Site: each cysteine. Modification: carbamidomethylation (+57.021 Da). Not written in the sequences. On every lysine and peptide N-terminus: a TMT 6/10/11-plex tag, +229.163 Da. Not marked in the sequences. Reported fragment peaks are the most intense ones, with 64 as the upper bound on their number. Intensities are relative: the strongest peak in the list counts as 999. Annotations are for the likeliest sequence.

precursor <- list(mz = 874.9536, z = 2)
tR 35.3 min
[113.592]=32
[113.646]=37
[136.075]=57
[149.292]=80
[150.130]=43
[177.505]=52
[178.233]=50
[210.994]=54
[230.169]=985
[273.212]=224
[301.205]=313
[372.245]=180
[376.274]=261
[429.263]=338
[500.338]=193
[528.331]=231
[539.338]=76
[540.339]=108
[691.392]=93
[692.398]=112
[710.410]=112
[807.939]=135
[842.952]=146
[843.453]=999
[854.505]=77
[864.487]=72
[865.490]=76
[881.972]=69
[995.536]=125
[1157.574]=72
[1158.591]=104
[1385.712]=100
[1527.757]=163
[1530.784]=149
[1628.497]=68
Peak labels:
m/z 136.075: Y immonium
m/z 230.169: tag ion
m/z 273.212: a1
m/z 301.205: b1
m/z 372.245: b2
m/z 376.274: y1
m/z 429.263: b3
m/z 500.338: a4
m/z 528.331: b4
m/z 539.338: y2
m/z 691.392: b5
m/z 842.952: precursor-CH4SO++
m/z 1157.574: y8-CH4SO
First choice: AAGVYSNM(+15.99)GNYK 0.99
Mods: oxidation on M8; Matched intensity: 53%; Backbone bonds with an ion: 7 of 11; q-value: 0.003; Termini: one end was not made by the enzyme; Residues whose order the peaks leave open: S6-N10

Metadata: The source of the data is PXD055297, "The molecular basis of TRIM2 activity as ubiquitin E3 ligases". The study covers Homo sapiens and Mus musculus. Experimental condition: method: TMT isobaric labelling, high pH reversed-phase fractionation, nanoLC-MS/MS DDA; fraction: fraction 3. Proteins were cut into peptides with trypsin. Fragmentation | HCD.